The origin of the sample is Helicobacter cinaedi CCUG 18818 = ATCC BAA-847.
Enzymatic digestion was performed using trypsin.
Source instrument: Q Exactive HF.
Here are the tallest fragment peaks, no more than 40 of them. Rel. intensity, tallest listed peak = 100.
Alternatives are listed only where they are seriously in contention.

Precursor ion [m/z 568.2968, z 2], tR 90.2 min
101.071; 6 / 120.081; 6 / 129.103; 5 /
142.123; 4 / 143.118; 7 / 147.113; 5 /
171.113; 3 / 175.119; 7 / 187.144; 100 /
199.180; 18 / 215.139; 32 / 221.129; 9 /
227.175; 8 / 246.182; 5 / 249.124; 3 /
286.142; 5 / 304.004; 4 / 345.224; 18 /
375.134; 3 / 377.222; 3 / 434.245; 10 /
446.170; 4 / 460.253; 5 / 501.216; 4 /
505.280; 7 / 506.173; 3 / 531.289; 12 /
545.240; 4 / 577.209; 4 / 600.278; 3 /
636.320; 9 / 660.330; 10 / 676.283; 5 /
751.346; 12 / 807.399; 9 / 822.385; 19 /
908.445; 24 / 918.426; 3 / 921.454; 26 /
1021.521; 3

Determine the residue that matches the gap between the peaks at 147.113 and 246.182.
Difference 99.069, in line with valine (V) (residue mass 99.068).

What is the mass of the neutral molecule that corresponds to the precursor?
Taking the proton mass 1.00728 off the m/z and then multiplying by 2 gives 1134.579 Da.

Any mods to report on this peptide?
No, none.

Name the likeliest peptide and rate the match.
{"TIVADMAGMVK": 0.99}

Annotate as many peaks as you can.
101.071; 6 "?" / 120.081; 6 "?" / 129.103; 5 "y1-H2O" /
142.123; 4 "?" / 143.118; 7 "int. VA-CO" / 147.113; 5 "y1" /
171.113; 3 "int. VA" / 175.119; 7 "?" / 187.144; 100 "a2" /
199.180; 18 "?" / 215.139; 32 "b2" / 221.129; 9 "?" /
227.175; 8 "?" / 246.182; 5 "y2" / 249.124; 3 "?" /
286.142; 5 "int. VAD" / 304.004; 4 "?" / 345.224; 18 "?" /
375.134; 3 "int. DMAG" / 377.222; 3 "y3" / 434.245; 10 "y4" /
446.170; 4 "?" / 460.253; 5 "?" / 501.216; 4 "?" /
505.280; 7 "y5" / 506.173; 3 "?" / 531.289; 12 "?" /
545.240; 4 "?" / 577.209; 4 "?" / 600.278; 3 "?" /
636.320; 9 "y6" / 660.330; 10 "?" / 676.283; 5 "?" /
751.346; 12 "y7" / 807.399; 9 "?" / 822.385; 19 "y8" /
908.445; 24 "?" / 918.426; 3 "?" / 921.454; 26 "y9" /
1021.521; 3 "?"

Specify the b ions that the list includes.
b2.

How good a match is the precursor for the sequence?
By calculation the m/z is 568.2961, which means an error of +1.2 ppm.